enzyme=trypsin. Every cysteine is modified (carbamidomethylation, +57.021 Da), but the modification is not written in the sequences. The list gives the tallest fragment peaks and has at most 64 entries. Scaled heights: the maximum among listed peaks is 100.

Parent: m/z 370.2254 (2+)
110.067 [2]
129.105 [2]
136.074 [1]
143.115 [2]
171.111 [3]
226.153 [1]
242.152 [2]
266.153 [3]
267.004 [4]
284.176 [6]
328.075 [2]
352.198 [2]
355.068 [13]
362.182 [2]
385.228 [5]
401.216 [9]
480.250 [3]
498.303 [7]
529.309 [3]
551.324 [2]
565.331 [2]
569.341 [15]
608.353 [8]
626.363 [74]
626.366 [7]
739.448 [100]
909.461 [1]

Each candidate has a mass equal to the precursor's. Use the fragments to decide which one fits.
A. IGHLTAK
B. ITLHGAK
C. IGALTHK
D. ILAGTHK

C.

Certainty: very strong
Annotated peaks: y1-H2O 129.105; a2 143.115; b2 171.111; b3 242.152; y2 284.176; LTH internal 352.198; y3 385.228; y4 498.303; y5-H2O 551.324; y5 569.341; y6-H2O 608.353; y6 626.363; parent 739.448